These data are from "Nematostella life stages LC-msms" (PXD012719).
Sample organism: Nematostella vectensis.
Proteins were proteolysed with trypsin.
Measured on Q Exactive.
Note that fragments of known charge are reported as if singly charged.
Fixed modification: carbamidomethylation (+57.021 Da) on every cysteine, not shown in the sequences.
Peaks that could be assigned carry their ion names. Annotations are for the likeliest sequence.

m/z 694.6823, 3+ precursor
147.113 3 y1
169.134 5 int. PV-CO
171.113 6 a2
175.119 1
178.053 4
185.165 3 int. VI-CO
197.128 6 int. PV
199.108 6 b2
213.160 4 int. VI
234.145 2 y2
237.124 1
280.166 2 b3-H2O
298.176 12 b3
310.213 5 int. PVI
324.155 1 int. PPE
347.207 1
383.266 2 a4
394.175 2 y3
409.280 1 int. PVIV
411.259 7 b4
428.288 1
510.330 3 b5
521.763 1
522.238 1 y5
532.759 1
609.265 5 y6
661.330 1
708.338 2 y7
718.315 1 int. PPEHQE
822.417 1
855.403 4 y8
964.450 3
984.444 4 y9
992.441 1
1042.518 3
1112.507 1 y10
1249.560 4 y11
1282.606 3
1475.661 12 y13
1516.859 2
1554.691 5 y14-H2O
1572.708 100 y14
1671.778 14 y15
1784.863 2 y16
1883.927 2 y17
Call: TPVIVPPEHQEFVSGACSK, 99%
Modifications: only the fixed ones
Theoretical neutral mass: 2081.0252 Da
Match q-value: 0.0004
Neutral mass: 2081.025 Da